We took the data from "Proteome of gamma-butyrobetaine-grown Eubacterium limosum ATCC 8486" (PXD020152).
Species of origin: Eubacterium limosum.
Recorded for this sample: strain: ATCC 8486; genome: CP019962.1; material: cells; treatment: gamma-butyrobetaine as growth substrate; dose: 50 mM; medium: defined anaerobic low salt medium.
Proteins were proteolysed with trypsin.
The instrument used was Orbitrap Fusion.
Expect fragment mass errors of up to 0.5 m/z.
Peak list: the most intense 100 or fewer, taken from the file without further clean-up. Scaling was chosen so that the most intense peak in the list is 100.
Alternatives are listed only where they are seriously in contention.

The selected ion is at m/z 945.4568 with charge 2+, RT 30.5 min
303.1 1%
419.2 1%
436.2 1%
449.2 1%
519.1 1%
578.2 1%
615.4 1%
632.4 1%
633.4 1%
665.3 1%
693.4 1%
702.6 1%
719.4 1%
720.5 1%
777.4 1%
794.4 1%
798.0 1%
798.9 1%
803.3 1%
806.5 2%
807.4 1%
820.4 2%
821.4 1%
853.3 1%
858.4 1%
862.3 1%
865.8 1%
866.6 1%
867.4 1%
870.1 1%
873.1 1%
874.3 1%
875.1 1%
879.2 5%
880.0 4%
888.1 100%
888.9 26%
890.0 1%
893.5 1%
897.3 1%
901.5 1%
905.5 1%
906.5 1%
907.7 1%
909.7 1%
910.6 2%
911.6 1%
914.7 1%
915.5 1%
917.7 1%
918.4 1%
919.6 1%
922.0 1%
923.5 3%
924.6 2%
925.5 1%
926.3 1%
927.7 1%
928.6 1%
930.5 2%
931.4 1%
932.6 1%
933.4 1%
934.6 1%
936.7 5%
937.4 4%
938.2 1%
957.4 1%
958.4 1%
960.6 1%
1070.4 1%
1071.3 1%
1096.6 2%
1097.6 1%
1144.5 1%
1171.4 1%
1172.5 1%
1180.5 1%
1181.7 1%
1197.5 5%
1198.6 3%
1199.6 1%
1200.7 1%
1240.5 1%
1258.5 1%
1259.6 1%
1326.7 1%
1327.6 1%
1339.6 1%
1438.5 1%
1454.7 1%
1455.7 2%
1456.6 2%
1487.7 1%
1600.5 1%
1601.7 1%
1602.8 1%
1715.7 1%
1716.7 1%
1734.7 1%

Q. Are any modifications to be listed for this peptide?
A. No modification to report.

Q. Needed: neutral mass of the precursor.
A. By the relation M = (m/z − 1.00728) × 2, M is 1888.899 Da.

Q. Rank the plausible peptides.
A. {"DYREETYLTSPVFNR": "secure"}

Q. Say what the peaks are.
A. y7+ (820.4), y7+ 13C (821.4), y14-H2O++ (879.2), y14++ (888.1), precursor-H2O++ (936.7), precursor-NH3++ (937.4), y10+ (1197.5), y10+ 13C (1198.6), y12+ (1455.7), y12+ 13C (1456.6)

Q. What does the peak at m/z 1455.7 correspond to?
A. m/z 1455.7, ion y12+, the last 12 residues (EETYLTSPVFNR), charge 1+.

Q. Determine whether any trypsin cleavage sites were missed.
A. The chain stayed uncut after R3, which makes 1.

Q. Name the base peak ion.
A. Ion y14++ is the peak at m/z 888.1: the last 14 residues (YREETYLTSPVFNR), charge 2+.

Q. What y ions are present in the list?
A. y7, y10, y12 and y14.